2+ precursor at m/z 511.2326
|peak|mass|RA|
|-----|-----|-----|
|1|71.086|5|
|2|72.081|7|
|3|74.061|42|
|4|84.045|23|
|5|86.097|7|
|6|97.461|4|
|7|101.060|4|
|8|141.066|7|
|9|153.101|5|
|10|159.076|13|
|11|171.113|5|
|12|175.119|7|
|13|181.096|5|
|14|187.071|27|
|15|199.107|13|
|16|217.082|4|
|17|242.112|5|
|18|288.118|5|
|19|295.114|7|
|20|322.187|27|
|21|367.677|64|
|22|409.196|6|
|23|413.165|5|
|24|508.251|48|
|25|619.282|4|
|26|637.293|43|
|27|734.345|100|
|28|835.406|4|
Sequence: ADTPEGEFR
Probability: 99%
Alternative assignments: nothing close
Chemical formula: C43H64N12O17
Calculated monoisotopic mass: 1020.4512 Da
Precursor mass error: -0.6 ppm
Backbone bonds with an ion: 6 of 8
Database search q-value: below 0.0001
Protein match: Prolyl endopeptidase (CHLRE_17g697650v5, A0A2K3CNQ9)
Taxon: Chlamydomonas reinhardtii
Peak assignments:
74.061  immonium T
84.045  immonium E-H2O
159.076  a2
171.113  internal TP-CO
175.119  y1
181.096  internal TP-H2O
187.071  b2
199.107  internal TP
217.082  internal DT
288.118  b3
322.187  y2
367.677  y6 2+
409.196  y7-H2O 2+
413.165  internal PEGE
508.251  y4
619.282  y5-H2O
637.293  y5
734.345  y6

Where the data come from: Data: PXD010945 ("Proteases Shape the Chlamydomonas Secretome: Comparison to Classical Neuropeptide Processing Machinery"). Material from Chlamydomonas reinhardtii was analysed. The proteins underwent trypsin digestion. The peptides were measured on Orbitrap Fusion.